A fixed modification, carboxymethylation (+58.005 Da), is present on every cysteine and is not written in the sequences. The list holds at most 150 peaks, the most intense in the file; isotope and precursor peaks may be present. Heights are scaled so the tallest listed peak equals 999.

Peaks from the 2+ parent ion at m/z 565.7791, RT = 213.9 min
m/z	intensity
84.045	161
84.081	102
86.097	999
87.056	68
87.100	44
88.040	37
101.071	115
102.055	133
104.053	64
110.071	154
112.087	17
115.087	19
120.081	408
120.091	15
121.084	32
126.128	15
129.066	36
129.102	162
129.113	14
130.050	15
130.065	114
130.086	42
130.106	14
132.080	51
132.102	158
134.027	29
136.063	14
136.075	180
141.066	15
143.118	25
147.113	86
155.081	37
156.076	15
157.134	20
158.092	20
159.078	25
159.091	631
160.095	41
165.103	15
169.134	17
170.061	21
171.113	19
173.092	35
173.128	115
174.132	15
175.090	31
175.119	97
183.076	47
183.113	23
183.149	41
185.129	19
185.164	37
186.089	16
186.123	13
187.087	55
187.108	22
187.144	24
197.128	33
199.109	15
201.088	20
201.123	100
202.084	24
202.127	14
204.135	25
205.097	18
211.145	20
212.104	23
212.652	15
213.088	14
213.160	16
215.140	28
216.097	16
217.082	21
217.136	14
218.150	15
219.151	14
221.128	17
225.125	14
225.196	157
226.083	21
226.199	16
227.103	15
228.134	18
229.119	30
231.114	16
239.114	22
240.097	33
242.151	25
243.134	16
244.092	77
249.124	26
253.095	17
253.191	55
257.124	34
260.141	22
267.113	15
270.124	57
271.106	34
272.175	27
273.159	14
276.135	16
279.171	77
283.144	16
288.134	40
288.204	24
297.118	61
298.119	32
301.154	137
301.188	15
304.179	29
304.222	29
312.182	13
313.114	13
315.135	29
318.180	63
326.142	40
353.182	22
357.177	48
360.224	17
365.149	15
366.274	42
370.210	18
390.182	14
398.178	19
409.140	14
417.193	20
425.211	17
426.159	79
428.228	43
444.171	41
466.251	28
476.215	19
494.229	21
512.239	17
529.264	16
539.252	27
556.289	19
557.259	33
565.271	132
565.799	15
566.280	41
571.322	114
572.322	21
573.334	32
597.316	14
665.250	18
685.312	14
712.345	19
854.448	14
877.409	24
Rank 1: EANELQQWI - 80%
Precursor neutral mass: 1129.544 Da
Marked peaks: [(84.045, "immonium E-H2O"), (86.097, "immonium L/I"), (87.056, "immonium N"), (87.100, "immonium L/I 13C"), (101.071, "immonium Q"), (102.055, "a1"), (132.102, "y1"), (159.091, "immonium W"), (160.095, "immonium W 13C"), (173.092, "a2"), (183.076, "b2-H2O"), (201.088, "b2"), (297.118, "b3-H2O"), (315.135, "b3"), (318.180, "y2"), (357.177, "internal-NEL"), (370.210, "internal-LQQ"), (426.159, "b4-H2O"), (428.228, "y3-H2O"), (444.171, "b4"), (529.264, "a5"), (539.252, "b5-H2O"), (556.289, "y4-H2O"), (557.259, "b5"), (685.312, "b6")]

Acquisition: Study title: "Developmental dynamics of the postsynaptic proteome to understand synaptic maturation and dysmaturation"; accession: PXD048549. Organisms in this study: Callithrix jacchus and Mus musculus. The study tracks how the protein composition of the postsynaptic density changes during brain development in mice (2 to 12 weeks) and common marmosets (0 to 24 months) using label-free proteomics of purified postsynaptic density fractions. This dataset holds a single marmoset brain run, so it supports no within-dataset comparison. Postsynaptic density purified by differential and sucrose gradient centrifugation; reduction, carboxymethylation, desalting, trypsin digestion; nano-LC C18 250 min gradient on Q Exactive HF-X, positive mode, top-10 data-dependent acquisition, label-free quantification. Proteins were cut into peptides with trypsin. The spectra come from Q Exactive HF-X, and fragmentation was by HCD.